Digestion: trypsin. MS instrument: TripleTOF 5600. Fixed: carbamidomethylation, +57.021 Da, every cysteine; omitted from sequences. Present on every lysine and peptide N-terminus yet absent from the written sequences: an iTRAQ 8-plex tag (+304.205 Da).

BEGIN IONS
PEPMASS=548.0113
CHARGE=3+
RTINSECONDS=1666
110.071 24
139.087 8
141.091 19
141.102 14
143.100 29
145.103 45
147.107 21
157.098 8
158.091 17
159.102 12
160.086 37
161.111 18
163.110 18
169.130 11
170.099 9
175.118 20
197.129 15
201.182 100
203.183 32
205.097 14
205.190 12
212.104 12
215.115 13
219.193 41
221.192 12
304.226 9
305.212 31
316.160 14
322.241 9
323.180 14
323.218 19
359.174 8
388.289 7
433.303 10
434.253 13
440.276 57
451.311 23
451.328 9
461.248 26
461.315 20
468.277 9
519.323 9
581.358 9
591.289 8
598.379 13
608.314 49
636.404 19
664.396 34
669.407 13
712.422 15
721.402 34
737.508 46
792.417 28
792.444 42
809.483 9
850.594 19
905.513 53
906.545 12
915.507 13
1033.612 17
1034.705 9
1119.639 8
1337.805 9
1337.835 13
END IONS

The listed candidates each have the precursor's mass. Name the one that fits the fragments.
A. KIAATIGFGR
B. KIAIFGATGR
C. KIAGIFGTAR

B, KIAIFGATGR. Per candidate, the matched b and y ions number 7 for A, 10 for B and 7 for C.

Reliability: 0.99
What each peak is:
158.091 y1-NH3
175.118 y1
215.115 y2-NH3
305.212 intact tag
316.160 y3-NH3
461.248 y5
461.315 b3²⁺
591.289 y6-NH3
608.314 y6
721.402 y7
737.508 b1
792.444 y8
850.594 b2
905.513 y9
1034.705 b4